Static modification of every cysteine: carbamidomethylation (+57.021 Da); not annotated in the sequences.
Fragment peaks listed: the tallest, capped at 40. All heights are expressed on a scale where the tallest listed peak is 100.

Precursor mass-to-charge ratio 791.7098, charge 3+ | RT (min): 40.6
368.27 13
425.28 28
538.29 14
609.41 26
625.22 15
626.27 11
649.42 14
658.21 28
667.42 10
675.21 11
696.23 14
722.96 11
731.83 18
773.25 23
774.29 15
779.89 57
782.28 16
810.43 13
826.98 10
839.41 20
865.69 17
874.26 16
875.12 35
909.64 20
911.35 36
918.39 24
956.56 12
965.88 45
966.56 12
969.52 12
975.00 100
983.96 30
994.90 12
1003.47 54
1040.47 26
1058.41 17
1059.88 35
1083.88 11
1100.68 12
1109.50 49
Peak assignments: y5 at 538.29; y6 +S at 625.22; y7 +A at 696.23; y8 +N at 810.43; y9 +T at 911.35; y10 +F at 1058.41; y13^2+ +GM(+15.99)A at 667.42; b14^2+ at 731.83; b15^2+ +T at 782.28; b16^2+ +N at 839.41; b17^2+ +A at 875.12; b18^2+ +S at 918.39; b19^2+ +L at 975.00; b20^2+ +G at 1003.47; b21^2+ +L at 1059.88; b22^2+ +V at 1109.50; b15-H2O^2+ at 773.25; b19-H2O^2+ at 965.88; b13^2+ or y13-H2O^2+ at 658.21; y10-H2O or b10 at 1040.47
Suggested sequence: EDMHNASALAGM(+15.99)AFTNASLGLVH (prob. 95%)
Mods: oxidation on M12
Molecular formula: C100H157N29O34S2
Calculated monoisotopic mass: 2372.0889 Da
Mass error: +7.9 ppm
Matched intensity: 63%
Protein match: Iron-containing alcohol dehydrogenase (FXB42_01820, A0A5D0WWM4)
Organism: Acetobacterium wieringae
Neutral mass: 2372.108 Da
Cleavage: one end was not made by the enzyme
Order taken from the database: E1-A10, G11-A13

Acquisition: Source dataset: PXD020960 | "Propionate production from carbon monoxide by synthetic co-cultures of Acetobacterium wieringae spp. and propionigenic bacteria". Species in the dataset: Acetobacterium wieringae and Anaerotignum neopropionicum DSM 3847. Recorded for this sample: strain: Acetobacterium wieringae strain JM + Anaerotignum neopropionicum DSM 3847; material: cell pellet; treatment: carbon monoxide with 20 mM acetate; medium: basal medium with 1 mM formate, 0.1 g/L yeast extract, 20 mM acetate, CO/N2/CO2 (50:30:20) headspace; time: day 15; extract: SDS lysate, in-gel trypsin digest; fraction: gel slice 2. The enzyme used for digestion was trypsin. Note that the data were acquired on LTQ Orbitrap with CID fragmentation. Fragment m/z values are accurate only to about 0.5.